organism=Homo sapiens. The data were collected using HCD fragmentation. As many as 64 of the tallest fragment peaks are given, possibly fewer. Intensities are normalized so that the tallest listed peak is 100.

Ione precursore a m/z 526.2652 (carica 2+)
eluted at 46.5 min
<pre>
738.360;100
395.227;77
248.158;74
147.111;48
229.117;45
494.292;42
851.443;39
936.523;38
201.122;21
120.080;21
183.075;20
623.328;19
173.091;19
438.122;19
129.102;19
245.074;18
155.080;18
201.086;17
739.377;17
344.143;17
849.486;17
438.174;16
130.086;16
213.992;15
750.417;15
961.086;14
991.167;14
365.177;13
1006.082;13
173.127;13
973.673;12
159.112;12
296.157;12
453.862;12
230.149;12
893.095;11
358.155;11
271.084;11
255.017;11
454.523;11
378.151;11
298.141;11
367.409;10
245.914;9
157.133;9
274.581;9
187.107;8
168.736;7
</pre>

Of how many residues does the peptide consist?
Number of residues: 9.

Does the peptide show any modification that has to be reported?
No modification to report.

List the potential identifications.
EALDEVFTK
Estimated probability: 99%
Other possibilities: none in contention

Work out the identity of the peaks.
738.36 -> y6+ | 395.23 -> y3+ | 248.16 -> y2+ | 147.11 -> y1+ | 229.12 -> int(LD) | 494.29 -> y4+ | 851.44 -> y7+ | 201.12 -> int(LD-CO) | 120.08 -> immonium F | 183.08 -> b2-H2O+ | 623.33 -> y5+ | 173.09 -> a2+ | 129.10 -> y1-H2O+ | 245.07 -> int(DE) | 201.09 -> b2+ | 344.14 -> int(DEV) | 130.09 -> y1-NH3+ | 296.16 -> b3-H2O+ | 230.15 -> y2-H2O+ | 358.16 -> int(LDE)

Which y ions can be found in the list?
y1, y2, y3, y4, y5, y6 and y7.

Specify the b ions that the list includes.
b2.

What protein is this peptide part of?
Neudesin (NENF, Q9UMX5), residues 123 to 131.